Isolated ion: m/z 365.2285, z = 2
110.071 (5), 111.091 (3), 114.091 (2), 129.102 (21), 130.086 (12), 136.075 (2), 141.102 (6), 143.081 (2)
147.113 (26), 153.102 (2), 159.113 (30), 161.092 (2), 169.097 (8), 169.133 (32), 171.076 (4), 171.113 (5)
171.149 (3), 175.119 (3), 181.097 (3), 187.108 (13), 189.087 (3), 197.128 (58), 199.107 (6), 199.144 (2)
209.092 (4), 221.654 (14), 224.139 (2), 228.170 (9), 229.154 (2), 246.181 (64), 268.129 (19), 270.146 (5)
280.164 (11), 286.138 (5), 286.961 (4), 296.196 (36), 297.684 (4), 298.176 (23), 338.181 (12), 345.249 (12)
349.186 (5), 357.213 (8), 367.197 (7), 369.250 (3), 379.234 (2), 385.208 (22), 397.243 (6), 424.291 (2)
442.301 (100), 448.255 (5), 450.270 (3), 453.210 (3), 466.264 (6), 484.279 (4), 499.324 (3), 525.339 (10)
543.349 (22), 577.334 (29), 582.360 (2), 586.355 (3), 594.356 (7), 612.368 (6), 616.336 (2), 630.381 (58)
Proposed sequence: VSTPVVK - 99%
Bond coverage: 6 of 6
Observed mass: 728.442 Da
Residues the ladder does not order: none
Peak identities: y1-H2O = 129.102, y1-NH3 = 130.086, y1 = 147.113, a2 = 159.113, internal ST-CO = 161.092, b2-H2O = 169.097, internal PV-CO = 169.133, internal ST-H2O = 171.076, internal TP-CO = 171.113, internal VV-CO = 171.149, internal TP-H2O = 181.097, b2 = 187.108, internal ST = 189.087, internal PV = 197.128, internal TP = 199.107, internal VV = 199.144, y4(2+) = 221.654, y2-H2O = 228.170, y2-NH3 = 229.154, y2 = 246.181, internal STP-H2O = 268.129, b3-H2O = 270.146, internal TPV-H2O = 280.164, internal STP = 286.138, internal PVV = 296.196, internal TPV = 298.176, y3 = 345.249, a4 = 357.213, b4-H2O = 367.197, b4 = 385.208, internal TPVV = 397.243, y4-H2O = 424.291, y4 = 442.301, b5-H2O = 466.264, b5 = 484.279, y5-H2O = 525.339, y5 = 543.349, y6-H2O = 612.368, y6 = 630.381

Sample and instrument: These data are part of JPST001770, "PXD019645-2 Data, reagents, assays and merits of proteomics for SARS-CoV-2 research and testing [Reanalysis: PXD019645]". Enzyme: trypsin. Acquired on Orbitrap Fusion Lumos.